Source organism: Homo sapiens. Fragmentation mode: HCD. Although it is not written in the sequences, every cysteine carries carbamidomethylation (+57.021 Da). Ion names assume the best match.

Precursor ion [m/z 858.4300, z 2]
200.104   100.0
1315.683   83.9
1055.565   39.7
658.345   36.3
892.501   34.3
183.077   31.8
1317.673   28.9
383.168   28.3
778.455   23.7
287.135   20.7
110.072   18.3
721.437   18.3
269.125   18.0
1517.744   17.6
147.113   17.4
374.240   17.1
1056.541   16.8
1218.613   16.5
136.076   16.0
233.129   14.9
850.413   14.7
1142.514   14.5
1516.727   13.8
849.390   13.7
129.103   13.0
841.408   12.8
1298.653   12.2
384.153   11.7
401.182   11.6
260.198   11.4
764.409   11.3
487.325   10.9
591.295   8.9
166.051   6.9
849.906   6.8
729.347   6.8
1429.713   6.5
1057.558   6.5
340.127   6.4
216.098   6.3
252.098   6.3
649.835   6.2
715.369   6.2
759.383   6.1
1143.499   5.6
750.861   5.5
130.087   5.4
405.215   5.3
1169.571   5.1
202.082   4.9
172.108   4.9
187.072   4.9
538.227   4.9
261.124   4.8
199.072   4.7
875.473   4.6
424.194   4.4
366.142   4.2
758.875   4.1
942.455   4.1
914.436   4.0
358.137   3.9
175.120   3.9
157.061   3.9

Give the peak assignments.
| m/z | ion |
|---|---|
| 147.11 | y1 |
| 260.20 | y2 |
| 374.24 | y3 |
| 487.33 | y4 |
| 721.44 | y6 |
| 778.46 | y7 |
| 892.50 | y8 |
| 1055.57 | y9 |
| 1218.61 | y10 |
| 1315.68 | y11 |
| 658.35 | y11^2 |
| 1429.71 | y12 |
| 715.37 | y12^2 |
| 758.88 | y13^2 |
| 200.10 | b2 |
| 287.14 | b3 |
| 401.18 | b4 |
| 129.10 | y1-18 |
| 130.09 | y1-17 |
| 875.47 | y8-17 |
| 1298.65 | y11-17 |
| 649.84 | y11-17^2 |
| 183.08 | b2-17 |
| 269.13 | b3-18 |
| 383.17 | b4-18 |
| 384.15 | b4-17 |
| 172.11 | a2 |
| 849.91 | p-17^2 |
| 202.08 | internal SN |
| 216.10 | internal QS |
| 233.13 | internal PY-28 |
| 261.12 | internal PY |
| 538.23 | internal NPYY |
| 110.07 | imm(H) |
| 136.08 | imm(Y) |
| 759.38 | y13^2 isotope |

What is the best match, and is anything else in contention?
1. AQSNPYYNGPHLNLK: 99%